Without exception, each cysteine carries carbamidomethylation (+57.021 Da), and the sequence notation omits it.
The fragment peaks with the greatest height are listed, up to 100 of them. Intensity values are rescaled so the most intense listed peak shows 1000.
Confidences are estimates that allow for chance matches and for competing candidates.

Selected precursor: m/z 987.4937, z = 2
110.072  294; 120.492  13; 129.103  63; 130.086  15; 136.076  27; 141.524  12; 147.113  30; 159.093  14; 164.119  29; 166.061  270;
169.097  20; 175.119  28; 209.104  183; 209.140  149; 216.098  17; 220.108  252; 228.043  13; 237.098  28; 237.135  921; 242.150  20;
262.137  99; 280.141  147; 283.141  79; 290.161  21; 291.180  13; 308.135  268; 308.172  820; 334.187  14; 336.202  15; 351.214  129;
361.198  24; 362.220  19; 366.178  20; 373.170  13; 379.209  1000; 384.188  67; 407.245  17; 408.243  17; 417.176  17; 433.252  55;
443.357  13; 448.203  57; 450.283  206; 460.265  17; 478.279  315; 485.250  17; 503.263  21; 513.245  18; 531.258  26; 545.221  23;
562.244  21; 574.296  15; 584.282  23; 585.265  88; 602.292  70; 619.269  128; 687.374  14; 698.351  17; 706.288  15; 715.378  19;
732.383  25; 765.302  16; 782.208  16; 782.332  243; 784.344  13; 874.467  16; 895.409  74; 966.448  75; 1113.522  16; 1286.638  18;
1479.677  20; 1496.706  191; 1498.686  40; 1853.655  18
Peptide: VHAAVPANTFAIYGNGEDK
Certainty: 99%
Next best: -
Chemical formula: C88H132N24O28
Monoisotopic mass: 1972.9643 Da
Error: +4.3 ppm
Backbone bonds with an ion: 13 of 18
Protein match: Nascent polypeptide-associated complex subunit beta (npc-2, Q7SDU4)
Organism: Neurospora crassa
Neutral mass: 1972.973 Da
Fragment annotation: 110.072 [H immonium]; 129.103 [y1-H2O]; 130.086 [y1-NH3]; 136.076 [Y immonium]; 147.113 [y1]; 169.097 [PA internal]; 209.104 [HA internal]; 209.140 [a2]; 216.098 [NT internal]; 237.135 [b2]; 242.150 [AAV internal]; 262.137 [y2]; 280.141 [HAA internal]; 283.141 [PAN internal]; 290.161 [b3-H2O]; 308.172 [b3]; 351.214 [a4]; 361.198 [b4-H2O]; 373.170 [y3-H2O]; 379.209 [b4]; 384.188 [PANT internal]; 448.203 [y4]; 450.283 [a5]; 460.265 [b5-H2O]; 478.279 [b5]; 531.258 [PANTF internal]; 545.221 [y5-NH3]; 562.244 [y5]; 602.292 [PANTFA internal]; 619.269 [y6]; 698.351 [b14-NH3²⁺]; 765.302 [y7-NH3]; 782.332 [y7]; 895.409 [y8]; 966.448 [y9]; 1113.522 [y10]; 1479.677 [y14-NH3]; 1496.706 [y14]

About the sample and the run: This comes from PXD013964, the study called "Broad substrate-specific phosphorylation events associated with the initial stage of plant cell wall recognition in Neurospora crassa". Sample source (organism): Neurospora crassa. Recorded for this sample: strain: FGSC 2489; genotype: wild type; medium: Vogel's salts, pre-grown on 2% sucrose; treatment: D-galacturonic acid + L-rhamnose; dose: 1 mM each; time: 2 minute. Digestion: trypsin. Run on Q Exactive.